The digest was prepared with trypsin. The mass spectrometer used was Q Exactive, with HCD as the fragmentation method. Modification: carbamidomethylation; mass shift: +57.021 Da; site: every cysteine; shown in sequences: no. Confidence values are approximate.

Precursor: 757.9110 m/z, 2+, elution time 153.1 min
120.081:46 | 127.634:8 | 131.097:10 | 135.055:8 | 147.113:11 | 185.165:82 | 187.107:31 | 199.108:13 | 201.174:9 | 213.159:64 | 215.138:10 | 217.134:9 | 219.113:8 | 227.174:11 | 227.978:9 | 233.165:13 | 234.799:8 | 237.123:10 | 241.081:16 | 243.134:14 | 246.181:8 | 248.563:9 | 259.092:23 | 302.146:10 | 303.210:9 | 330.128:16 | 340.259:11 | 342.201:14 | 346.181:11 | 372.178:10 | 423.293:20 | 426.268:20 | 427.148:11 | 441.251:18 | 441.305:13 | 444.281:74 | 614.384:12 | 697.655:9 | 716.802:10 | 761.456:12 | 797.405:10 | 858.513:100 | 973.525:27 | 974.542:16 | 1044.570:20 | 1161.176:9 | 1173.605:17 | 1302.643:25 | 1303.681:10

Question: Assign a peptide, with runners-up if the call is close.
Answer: VLEEADPFGLPTVK (confident)

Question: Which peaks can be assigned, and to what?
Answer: 147.11 y(1), 246.18 y(2), 444.28 y(4), 614.38 y(6), 761.46 y(7), 858.51 y(8), 973.53 y(9), 1044.57 y(10), 1173.61 y(11), 1302.64 y(12), 213.16 b(2), 342.20 b(3), 426.27 y(4)-H2O, 185.17 a(2), 199.11 int. PT, 215.14 int. LE-CO, 241.08 int. EE-H2O, 243.13 int. LE, 259.09 int. EE, 330.13 int. EEA, 372.18 int. LEE, 120.08 imm F

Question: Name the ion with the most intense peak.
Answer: m/z 858.513, ion y(8), the last 8 residues (PFGLPTVK), charge 1+.

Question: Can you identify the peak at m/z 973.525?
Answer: m/z 973.525: y(9), the last 9 residues (DPFGLPTVK), charge 1+.